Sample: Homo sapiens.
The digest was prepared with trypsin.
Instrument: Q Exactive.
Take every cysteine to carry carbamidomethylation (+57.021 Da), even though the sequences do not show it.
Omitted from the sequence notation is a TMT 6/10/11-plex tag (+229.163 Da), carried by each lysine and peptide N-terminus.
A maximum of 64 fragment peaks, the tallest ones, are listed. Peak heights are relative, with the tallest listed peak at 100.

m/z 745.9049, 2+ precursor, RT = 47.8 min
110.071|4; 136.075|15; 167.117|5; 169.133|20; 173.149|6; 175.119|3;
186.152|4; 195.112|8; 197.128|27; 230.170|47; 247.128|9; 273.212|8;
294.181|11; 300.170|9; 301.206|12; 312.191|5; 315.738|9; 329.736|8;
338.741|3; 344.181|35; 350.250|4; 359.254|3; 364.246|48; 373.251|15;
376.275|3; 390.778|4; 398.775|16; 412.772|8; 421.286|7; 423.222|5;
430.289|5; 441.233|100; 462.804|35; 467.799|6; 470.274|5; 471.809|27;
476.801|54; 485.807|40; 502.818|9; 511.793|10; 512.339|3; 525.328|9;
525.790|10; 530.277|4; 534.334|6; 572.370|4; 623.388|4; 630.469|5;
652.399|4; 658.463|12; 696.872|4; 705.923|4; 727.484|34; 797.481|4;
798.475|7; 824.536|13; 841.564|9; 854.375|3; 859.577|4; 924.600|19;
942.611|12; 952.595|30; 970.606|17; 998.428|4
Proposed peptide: AKS[Phospho]PQPPVE
Certainty: very high
Lower-ranked matches: none close
Calculated mass: 1489.7947 Da; Bond coverage: 5 of 8; Precursor neutral mass: 1489.795 Da; Peptide ends: one end was not made by the enzyme; Stretches of unproven order: S3-Q5, V8-E9
Peak identities: 167.12 (internal PP-CO); 169.13 (internal PV-CO); 195.11 (internal PP); 197.13 (internal PV); 230.17 (intact tag); 247.13 (y2); 273.21 (a1); 294.18 (internal PPV); 301.21 (b1); 344.18 (y3); 412.77 (b4-H3PO4++); 423.22 (y4-H2O); 441.23 (y4); 476.80 (b5-H3PO4++); 525.33 (b6-H3PO4++); 525.79 (b5++); 623.39 (b8-H3PO4++); 630.47 (a2); 658.46 (b2); 727.48 (b3-H3PO4); 824.54 (b4-H3PO4); 952.60 (b5-H3PO4)